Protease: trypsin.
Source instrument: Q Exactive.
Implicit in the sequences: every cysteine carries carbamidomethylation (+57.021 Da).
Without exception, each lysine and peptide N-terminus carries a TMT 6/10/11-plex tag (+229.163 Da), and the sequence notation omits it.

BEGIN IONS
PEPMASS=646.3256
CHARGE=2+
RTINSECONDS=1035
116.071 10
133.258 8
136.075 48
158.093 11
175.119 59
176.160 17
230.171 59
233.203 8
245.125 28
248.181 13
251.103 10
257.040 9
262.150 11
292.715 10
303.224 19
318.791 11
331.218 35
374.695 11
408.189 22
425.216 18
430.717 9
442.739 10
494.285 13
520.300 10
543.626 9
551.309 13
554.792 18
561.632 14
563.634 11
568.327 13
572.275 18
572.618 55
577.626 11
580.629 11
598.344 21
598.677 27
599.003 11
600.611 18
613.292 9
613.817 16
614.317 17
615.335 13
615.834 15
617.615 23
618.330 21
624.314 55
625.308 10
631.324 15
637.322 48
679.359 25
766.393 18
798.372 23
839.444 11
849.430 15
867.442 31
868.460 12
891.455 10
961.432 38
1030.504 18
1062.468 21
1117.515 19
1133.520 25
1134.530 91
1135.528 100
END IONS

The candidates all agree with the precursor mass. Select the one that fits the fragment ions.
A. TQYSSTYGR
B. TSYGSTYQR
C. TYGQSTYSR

The answer is C. A count of matched b and y ions gives 4 for A, 4 for B and 13 for C.

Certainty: very high
Ion assignments: 175.119 = y1+; 262.150 = y2+; 425.216 = y3+; 613.292 = y5+; 798.372 = y7+; 961.432 = y8+; 331.218 = b1+; 494.285 = b2+; 551.309 = b3+; 679.359 = b4+; 766.393 = b5+; 867.442 = b6+; 1030.504 = b7+; 158.093 = y1-NH3+; 245.125 = y2-NH3+; 408.189 = y3-NH3+; 849.430 = b6-H2O+; 303.224 = a1+; 839.444 = a6+; 637.322 = precursor-H2O++; 136.075 = imm(Y); 230.171 = intact tag